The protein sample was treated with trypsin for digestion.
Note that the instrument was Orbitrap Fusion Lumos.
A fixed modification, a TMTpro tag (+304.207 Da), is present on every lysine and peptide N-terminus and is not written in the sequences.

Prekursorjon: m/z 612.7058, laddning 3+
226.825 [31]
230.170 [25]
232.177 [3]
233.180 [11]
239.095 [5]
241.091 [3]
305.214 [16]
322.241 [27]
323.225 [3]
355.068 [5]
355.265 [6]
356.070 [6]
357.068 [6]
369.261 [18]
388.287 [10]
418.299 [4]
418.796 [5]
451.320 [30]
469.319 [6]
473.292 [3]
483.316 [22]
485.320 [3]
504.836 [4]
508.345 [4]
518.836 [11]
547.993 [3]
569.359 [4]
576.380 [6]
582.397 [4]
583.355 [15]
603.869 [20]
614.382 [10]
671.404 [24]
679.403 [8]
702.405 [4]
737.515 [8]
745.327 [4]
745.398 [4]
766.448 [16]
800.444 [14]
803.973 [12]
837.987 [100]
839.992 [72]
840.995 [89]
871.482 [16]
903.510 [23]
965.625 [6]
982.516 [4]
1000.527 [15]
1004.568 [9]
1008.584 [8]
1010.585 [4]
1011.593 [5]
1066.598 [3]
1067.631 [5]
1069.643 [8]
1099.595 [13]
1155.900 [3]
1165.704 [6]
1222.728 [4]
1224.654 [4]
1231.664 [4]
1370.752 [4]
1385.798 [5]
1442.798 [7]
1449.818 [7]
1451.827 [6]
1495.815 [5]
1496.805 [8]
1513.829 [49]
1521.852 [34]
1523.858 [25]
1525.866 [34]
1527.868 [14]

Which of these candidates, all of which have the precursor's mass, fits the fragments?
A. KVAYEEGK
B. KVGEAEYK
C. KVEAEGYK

Option C: KVEAEGYK.

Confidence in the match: 0.99
Marked peaks:
ion	m/z
whole tag	305.214
b1++	369.261
b2++	418.796
y1+	451.320
b3++	483.316
b4++	518.836
b5++	583.355
y2+	614.382
y3+	671.404
b1+	737.515
y4+	800.444
y5+	871.482
b3+	965.625
y6-H2O+	982.516
y6+	1000.527
y7+	1099.595
b5+	1165.704
b6+	1222.728
b7+	1385.798